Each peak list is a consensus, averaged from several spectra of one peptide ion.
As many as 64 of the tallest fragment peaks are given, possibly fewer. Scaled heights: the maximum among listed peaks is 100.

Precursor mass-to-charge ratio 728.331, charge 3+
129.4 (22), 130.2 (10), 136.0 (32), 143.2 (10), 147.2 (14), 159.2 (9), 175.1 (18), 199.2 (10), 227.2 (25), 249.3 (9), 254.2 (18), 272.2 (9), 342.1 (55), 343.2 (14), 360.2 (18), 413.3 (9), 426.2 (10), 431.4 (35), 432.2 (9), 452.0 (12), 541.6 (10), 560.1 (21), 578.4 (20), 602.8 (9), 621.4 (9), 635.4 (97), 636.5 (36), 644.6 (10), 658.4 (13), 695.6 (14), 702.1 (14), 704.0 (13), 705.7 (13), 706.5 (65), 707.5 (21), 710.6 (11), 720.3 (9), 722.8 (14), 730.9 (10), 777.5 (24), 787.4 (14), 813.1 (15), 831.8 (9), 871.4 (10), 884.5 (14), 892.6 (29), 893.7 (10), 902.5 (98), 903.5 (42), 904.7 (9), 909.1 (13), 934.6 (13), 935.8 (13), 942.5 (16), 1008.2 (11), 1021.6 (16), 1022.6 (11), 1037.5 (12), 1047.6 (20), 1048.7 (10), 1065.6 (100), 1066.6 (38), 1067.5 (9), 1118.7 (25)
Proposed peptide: RPFQEEDYPEDAAGFAAGGR
Confidence: 0.99
PTMs: none
Intensity explained: 63%
Backbone bonds with an ion: 13 of 19
What each peak is: imm. Y (136.0), y1 (175.1), b2 (254.2), y3-NH3 (272.2), y4 (360.2), y5-H2O (413.3), y5 (431.4), y5 13C (432.2), b7++ (452.0), y12++ (560.1), y6 (578.4), y7 (635.4), y7 13C (636.5), b5 (658.4), b11++ (704.0), y8 (706.5), y8 13C (707.5), y9 (777.5), b6 (787.4), b7-H2O (884.5), b7 (902.5), b7 13C (903.5), y11 (1021.6), y11 13C (1022.6), a8 (1037.5), b8 (1065.6), b8 13C (1066.6), y12 (1118.7)

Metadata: Species sampled: Zea mays. Fragmentation mode: HCD. Fragments were measured at unit resolution, so match them within 0.5 m/z.